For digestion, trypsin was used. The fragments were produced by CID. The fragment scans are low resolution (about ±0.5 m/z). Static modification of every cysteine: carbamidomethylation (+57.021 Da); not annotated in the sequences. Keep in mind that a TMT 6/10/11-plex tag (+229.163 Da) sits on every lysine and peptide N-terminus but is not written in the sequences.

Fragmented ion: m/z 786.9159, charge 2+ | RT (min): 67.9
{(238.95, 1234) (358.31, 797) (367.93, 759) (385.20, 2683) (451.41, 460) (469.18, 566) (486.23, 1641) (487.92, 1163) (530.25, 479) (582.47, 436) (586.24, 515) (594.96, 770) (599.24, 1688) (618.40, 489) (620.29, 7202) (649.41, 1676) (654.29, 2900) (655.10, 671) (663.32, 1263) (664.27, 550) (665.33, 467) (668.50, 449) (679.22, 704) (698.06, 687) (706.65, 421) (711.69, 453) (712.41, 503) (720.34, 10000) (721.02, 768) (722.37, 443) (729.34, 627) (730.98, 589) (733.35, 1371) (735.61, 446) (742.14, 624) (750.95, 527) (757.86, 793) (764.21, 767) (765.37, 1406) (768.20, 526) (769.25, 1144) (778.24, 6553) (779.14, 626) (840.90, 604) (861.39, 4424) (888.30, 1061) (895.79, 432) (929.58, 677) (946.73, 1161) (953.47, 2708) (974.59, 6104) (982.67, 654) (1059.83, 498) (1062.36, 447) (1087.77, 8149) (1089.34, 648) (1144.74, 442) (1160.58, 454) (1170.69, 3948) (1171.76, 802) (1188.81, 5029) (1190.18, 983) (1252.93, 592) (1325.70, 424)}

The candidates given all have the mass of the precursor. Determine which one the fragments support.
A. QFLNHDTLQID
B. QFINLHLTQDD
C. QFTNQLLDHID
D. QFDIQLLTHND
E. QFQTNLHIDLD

Answer: D

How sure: 0.99
Peak assignments: 385.20 (y3 +HND), 486.23 (y4 +T), 599.24 (y5 +L), 712.41 (y6 +L), 953.47 (y8 +IQ), 358.31 (b1 +Q), 620.29 (b3 +FD), 733.35 (b4 +I), 861.39 (b5 +Q), 974.59 (b6 +L), 1087.77 (b7 +L), 1188.81 (b8 +T), 1325.70 (b9 +H), 663.32 (b9^2+), 720.34 (b10^2+ +N), 469.18 (y4-17), 1170.69 (b8-18), 778.24 (precursor-18^2+)